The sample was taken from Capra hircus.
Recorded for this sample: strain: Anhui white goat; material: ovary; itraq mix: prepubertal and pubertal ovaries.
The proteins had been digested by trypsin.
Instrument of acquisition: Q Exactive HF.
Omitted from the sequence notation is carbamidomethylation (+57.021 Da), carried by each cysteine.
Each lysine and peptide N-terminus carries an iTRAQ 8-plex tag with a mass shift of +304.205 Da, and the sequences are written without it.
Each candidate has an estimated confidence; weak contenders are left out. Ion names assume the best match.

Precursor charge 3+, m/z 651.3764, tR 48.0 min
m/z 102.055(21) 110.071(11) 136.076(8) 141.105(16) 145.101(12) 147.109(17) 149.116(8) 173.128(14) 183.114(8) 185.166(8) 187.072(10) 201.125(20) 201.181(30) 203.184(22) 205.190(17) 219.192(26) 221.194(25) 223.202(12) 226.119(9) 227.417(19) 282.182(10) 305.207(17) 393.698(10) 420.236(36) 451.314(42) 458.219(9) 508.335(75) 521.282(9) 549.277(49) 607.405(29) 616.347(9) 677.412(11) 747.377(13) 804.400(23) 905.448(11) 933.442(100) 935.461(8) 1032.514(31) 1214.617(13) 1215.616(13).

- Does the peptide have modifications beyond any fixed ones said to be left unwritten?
  The answer is no.

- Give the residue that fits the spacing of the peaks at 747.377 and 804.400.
  That is a gap of 57.023, so it matches glycine (G) (residue mass 57.021).

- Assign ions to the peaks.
  451.314: y1 +K | 508.335: y2 +G | 607.405: y3 +V | 420.236: b1 +D | 549.277: b2 +E | 747.377: b4 +PT | 804.400: b5 +G | 933.442: b6 +E | 1032.514: b7 +V | 1214.617: b9-H2O | 521.282: a2 | 905.448: a6 | 187.072: GE internal | 102.055: imm. E | 305.207: whole tag | 1215.616: b9-H2O 13C

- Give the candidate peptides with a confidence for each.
  DEPTGEVLSLVGK
Conf.: almost certain

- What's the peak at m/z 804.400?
  The ion at m/z 804.400 is b5, corresponding to the first 5 residues (DEPTG), charge 1+.

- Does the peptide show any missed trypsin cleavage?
  None.

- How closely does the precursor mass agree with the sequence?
  The calculated m/z comes out at 651.3769, for an error of -0.7 ppm.

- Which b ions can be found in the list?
  b1, b2, b4, b5, b6 and b7.